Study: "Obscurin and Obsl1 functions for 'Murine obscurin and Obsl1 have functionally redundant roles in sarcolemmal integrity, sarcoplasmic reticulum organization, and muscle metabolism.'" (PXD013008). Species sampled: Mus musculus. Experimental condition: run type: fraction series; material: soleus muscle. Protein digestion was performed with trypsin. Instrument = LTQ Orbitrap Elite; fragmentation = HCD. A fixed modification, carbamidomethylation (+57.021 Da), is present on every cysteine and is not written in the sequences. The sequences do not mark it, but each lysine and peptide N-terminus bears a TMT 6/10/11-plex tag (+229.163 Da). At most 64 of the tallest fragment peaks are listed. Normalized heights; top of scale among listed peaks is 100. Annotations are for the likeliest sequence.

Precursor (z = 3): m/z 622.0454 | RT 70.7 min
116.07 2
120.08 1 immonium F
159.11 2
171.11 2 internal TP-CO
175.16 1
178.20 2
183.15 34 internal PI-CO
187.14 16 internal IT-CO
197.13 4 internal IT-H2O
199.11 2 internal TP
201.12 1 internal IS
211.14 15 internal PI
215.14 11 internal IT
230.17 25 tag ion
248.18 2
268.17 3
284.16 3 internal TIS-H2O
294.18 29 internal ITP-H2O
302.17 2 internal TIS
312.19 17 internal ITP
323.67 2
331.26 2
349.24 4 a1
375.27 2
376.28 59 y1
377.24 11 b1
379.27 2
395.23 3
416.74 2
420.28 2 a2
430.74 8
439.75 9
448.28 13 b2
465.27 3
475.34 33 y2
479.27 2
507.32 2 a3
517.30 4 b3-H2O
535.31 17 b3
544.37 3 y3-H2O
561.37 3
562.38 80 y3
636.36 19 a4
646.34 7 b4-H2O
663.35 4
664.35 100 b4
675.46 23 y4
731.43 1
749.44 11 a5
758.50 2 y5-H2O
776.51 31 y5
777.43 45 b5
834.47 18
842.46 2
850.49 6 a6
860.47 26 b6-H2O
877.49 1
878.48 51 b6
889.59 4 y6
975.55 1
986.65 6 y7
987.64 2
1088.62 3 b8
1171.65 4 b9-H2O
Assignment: FASEITPITISVK, probability 99%
Mods: only the fixed ones | Formula: C81[13C]8H148N16[15N]2O24 | Monoisotopic mass: 1863.1123 Da | Matched intensity: 90% | Bond coverage: 12 of 12 | Source protein: Acetyl-CoA acetyltransferase, mitochondrial (Acat1, Q8QZT1) | Protein's organism: Mus musculus | Measured neutral mass: 1863.114 Da | Residues whose order the peaks leave open: none